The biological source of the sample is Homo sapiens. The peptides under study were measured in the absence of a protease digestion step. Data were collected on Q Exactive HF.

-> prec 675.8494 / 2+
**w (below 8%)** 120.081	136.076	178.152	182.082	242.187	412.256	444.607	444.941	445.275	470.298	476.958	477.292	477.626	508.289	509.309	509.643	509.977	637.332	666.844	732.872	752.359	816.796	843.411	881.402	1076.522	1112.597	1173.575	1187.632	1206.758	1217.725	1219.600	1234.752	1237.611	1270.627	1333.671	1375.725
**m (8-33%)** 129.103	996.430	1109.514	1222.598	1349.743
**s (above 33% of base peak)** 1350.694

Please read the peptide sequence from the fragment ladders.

At charge 2+, a precursor m/z of 675.8494 gives a neutral mass of 1349.684 Da.

Start at 19.018 (water plus a proton) and follow the y series from the C-terminus:
y1 182.082: +163.064 = Y
y ion 508.289: +326.207 = a stretch of undetermined residues
y ion 637.332: +129.043 = E
y ion 752.359: +115.027 = D
y ion 881.402: +129.043 = E
y ion 996.430: +115.028 = D
y ion 1109.514: +113.084 = L/I
y ion 1222.598: +113.084 = L/I
Delta (MH+ - last y): 128.09 = K

The b ions, taken from the N-terminus, build up from a proton (1.007):
b2 242.187: +241.180 = a gap consistent with K + L/I
b4 470.298: +228.111 = a gap consistent with D + L/I, or E + V, or M + P
b ion 843.411: +373.113 = a stretch of undetermined residues
b ion 1112.597: +269.186 = a gap consistent with L/I + R
The whole peptide (MH+ - H2O) lies 220.08 above the last b ion, matching a gap consistent with G + Y

Joining the ladders at b 1112.597 and y 182.082: 57.02 = G

That gives KLLDEDE[gap 269.186]GY; these steps do not settle the rest. Mass does not tell L from I, so L stands for either.

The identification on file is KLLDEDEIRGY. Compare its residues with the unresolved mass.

269.186 = IR (calculated 269.185)
Whole peptide: calculated 1349.683 Da, measured 1349.684.

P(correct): 0.99
Peak annotations: precursor = 1350.69, y9 = 1109.51, y10 = 1222.60, y8 = 996.43, y7 = 881.40, imm(Y) = 136.08, y1 = 182.08, y4 = 508.29, b4 = 470.30, b9 = 1112.60, precursor-H2O++ = 666.84, y6 = 752.36, b2 = 242.19, y5 = 637.33, b7 = 843.41